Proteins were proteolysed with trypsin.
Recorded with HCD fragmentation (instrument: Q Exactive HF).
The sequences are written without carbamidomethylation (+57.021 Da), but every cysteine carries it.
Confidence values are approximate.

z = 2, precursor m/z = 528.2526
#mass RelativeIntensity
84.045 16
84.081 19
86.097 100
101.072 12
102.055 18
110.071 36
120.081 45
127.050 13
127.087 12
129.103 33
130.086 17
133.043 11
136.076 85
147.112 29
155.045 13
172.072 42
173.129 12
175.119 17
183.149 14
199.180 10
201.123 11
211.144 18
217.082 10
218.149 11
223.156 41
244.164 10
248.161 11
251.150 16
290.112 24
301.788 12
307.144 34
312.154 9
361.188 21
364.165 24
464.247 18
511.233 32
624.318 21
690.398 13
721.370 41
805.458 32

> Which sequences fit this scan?
GNYPLFGCK
Assignment confidence: confident, 99%

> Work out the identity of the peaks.
147.112 -> y1; 307.144 -> y2; 364.165 -> y3; 511.233 -> y4; 624.318 -> y5; 721.370 -> y6; 361.188 -> y6²⁺; 172.072 -> b2; 129.103 -> y1-H2O; 130.086 -> y1-NH3; 155.045 -> b2-NH3; 183.149 -> PL-CO internal; 211.144 -> PL internal; 84.081 -> immonium K-NH3; 86.097 -> immonium L/I; 120.081 -> immonium F; 133.043 -> immonium C(cam); 136.076 -> immonium Y